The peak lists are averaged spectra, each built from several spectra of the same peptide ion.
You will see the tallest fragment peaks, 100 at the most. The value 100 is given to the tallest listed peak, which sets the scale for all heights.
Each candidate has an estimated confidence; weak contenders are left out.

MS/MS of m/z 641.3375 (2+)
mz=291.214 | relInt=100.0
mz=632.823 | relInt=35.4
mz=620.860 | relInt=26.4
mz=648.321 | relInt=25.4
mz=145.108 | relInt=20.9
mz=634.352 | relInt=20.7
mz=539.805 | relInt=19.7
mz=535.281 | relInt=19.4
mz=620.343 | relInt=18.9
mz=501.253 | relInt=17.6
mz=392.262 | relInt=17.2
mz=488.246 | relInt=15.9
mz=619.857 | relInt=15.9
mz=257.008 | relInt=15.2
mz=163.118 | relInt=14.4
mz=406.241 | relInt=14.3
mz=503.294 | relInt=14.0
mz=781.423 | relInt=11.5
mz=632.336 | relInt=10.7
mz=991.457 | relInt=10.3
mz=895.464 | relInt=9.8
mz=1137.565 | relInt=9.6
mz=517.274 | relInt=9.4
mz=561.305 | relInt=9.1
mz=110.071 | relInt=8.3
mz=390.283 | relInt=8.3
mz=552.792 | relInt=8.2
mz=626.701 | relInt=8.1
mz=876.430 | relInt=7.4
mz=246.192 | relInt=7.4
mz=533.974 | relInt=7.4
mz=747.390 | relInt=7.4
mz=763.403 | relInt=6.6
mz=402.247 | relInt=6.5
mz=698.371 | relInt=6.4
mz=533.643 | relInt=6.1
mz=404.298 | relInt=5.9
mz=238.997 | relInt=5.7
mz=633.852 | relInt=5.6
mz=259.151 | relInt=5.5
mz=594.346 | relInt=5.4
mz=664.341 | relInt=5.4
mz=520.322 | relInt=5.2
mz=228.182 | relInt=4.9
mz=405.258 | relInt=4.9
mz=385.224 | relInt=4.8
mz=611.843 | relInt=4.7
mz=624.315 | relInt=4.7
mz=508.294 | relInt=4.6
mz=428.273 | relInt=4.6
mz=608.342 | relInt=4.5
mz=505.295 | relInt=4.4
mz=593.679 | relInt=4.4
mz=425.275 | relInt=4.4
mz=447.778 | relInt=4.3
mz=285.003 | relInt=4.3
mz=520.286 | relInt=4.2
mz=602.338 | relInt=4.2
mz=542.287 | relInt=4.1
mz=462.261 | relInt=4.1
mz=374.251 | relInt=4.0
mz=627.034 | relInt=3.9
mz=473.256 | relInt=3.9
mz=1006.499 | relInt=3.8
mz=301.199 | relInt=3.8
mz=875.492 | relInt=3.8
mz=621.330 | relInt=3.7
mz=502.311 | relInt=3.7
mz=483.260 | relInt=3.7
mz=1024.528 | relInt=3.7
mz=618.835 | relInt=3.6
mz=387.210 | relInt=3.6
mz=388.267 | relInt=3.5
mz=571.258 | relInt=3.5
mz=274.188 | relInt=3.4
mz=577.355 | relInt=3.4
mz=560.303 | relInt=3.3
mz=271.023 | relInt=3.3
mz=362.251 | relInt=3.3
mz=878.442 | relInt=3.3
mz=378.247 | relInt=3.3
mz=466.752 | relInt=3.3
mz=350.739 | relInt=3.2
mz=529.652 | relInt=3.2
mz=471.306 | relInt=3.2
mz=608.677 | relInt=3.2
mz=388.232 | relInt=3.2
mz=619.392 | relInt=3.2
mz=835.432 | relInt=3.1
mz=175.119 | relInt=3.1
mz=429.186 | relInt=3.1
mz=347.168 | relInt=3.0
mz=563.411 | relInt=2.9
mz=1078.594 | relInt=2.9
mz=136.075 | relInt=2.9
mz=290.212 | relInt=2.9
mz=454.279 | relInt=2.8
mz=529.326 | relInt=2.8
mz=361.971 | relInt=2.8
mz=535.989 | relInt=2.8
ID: (+144.10)-NQNFVEDK(+144.10) (confident, 99%)
PTMs: an iTRAQ 4-plex tag on the N-terminus and an iTRAQ 4-plex tag on K8
Monoisotopic mass: 1280.6605 Da
Share of listed intensity explained: 43%
Bonds covered: 7 of 7
Fragment annotation: y1 = 291.214; y2 = 406.241; y3 = 535.281; y4 = 634.352; y5 = 781.423; y6 = 895.464; b1 = 259.151; b2 = 387.210; b3 = 501.253; b4 = 648.321; b5 = 747.390; b6 = 876.430; b7 = 991.457; y1-NH3 = 274.188; y2-H2O = 388.232; y3-H2O = 517.274; y5-H2O = 763.403; y6-NH3 = 878.442; y7-NH3 = 1006.499; a3 = 473.256; prec-H2O++ = 632.336; prec-NH3++ = 632.823; intact tag = 145.108

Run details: This one is from Plasmodium falciparum. Tandem mass spectra were obtained by HCD.